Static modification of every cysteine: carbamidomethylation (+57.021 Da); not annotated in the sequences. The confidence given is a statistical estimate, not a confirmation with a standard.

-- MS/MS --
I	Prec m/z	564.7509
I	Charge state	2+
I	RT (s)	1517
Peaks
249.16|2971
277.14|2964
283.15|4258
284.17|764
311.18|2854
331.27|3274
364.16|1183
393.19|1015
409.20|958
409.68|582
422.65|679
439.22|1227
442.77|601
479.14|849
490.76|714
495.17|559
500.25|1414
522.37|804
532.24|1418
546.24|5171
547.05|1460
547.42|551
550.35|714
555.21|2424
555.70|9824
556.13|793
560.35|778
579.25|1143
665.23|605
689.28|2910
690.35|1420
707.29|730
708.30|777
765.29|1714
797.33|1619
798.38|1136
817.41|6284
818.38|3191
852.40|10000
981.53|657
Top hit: LYSGEDAM[+15.9949]AR
Certainty: 95%
Modifications: oxidation on M8; Calculated monoisotopic mass: 1127.4917 Da; Error: -4.0 ppm; Explained intensity: 40%; Bonds covered: 5 of 9; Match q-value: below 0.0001; Protein match: 4-hydroxy-tetrahydrodipicolinate synthase (AB1Y20_006265, A0AB34J250); Residues: 224-233; Measured neutral mass: 1127.487 Da
Marked peaks: 249.16 [a2]; 277.14 [b2]; 364.16 [b3]; 393.19 [y3]; 532.24 [b5-H2O]; 550.35 [b5]; 555.70 [precursor-H2O^2+]; 579.25 [y5]; 665.23 [b6]; 765.29 [y7]; 852.40 [y8]

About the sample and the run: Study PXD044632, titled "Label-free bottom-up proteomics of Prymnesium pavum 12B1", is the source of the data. Sample species: Prymnesium parvum. Sample details: strain: 12B1; material: lyophilized cell pellet; extract: tryptic peptides (urea/SDS lysate). Protease: trypsin. Fragmentation by CID; spectra measured on Orbitrap Fusion. Fragment masses are of low resolution, good to about 0.5 m/z.